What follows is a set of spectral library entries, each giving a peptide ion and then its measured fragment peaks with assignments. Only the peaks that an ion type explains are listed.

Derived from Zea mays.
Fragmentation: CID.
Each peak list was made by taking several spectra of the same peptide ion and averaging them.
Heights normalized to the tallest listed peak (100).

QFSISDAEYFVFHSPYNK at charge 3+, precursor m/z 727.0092
248.135 16 a2
261.150 7 y2
346.134 11 b3-NH3
363.158 10 b3
403.138 9 SDAE internal
459.221 10 b4-NH3
521.264 29 y4
546.248 9 b5-NH3
569.783 7 y9 2+
570.280 8 y9 2+ iso1
608.294 29 y5
651.310 15 y10 2+
660.286 10 b6-H2O
715.832 14 y11 2+
720.995 71 parent-H2O 3+
745.354 26 y6
751.348 19 y12 2+
808.861 28 y13 2+
843.369 8 y14-H2O 2+
843.872 11 y14-H2O 2+ iso1
852.376 100 y14 2+
860.367 20 b8-H2O
892.418 38 y7
908.917 18 y15 2+
943.432 8 y16-H2O 2+
952.434 41 y16 2+
991.486 24 y8
1023.429 10 b9-H2O
1024.434 10 b9-H2O iso1
1025.966 12 y17 2+
1138.555 14 y9
Certainty: almost certain